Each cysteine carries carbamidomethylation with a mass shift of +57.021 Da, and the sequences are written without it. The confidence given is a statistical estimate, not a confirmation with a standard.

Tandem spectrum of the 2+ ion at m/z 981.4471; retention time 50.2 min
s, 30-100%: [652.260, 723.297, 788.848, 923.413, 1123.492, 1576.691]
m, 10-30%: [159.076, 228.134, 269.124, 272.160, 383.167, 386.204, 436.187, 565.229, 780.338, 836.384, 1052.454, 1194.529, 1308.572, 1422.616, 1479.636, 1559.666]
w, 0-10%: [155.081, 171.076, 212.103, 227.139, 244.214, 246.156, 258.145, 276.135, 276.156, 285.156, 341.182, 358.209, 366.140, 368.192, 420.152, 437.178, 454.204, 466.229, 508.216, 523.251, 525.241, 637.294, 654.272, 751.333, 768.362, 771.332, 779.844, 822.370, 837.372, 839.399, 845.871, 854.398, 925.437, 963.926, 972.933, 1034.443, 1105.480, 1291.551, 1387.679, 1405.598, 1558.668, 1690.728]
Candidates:
1. TGLNPGNNAAESLASECEK: very high, 99%
Protein match: Alcohol dehydrogenase, putative (EHI_166490, C4M7F5)
Residues: 339-357
Organism: Entamoeba histolytica
Observed mass: 1960.880 Da
Order taken from the database: T1-G2, E18-K19
Marked peaks: 276.156 (y2); 436.187 (y3); 565.229 (y4); 652.260 (y5); 723.297 (y6); 836.384 (y7); 923.413 (y8); 1052.454 (y9); 1123.492 (y10); 1194.529 (y11); 1308.572 (y12); 1422.616 (y13); 1479.636 (y14); 1576.691 (y15); 788.848 (y15(2+)); 1690.728 (y16); 845.871 (y16(2+)); 159.076 (b2); 272.160 (b3); 386.204 (b4); 768.362 (b8); 839.399 (b9); 258.145 (y2-18); 1034.443 (y9-18); 1105.480 (y10-18); 1291.551 (y12-17); 1405.598 (y13-17); 1558.668 (y15-18); 1559.666 (y15-17); 779.844 (y15-18(2+)); 780.338 (y15-17(2+)); 368.192 (b4-18); 466.229 (b5-17); 523.251 (b6-17); 637.294 (b7-17); 751.333 (b8-17); 822.370 (b9-17); 358.209 (a4); 972.933 (parent-17(2+)); 155.081 (internal PG); 212.103 (internal NP); 228.134 (internal LN); 269.124 (internal NPG); 285.156 (internal GLN); 383.167 (internal NPGN); 454.204 (internal PGNNA); 525.241 (internal PGNNAA)

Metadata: organism=Entamoeba histolytica HM-1:IMSS. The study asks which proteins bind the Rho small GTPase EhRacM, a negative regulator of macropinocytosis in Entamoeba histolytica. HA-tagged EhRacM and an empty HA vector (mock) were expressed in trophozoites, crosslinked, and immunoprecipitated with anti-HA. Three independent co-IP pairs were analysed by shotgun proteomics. Peptides were produced with trypsin as the protease. Run on Orbitrap Fusion Lumos.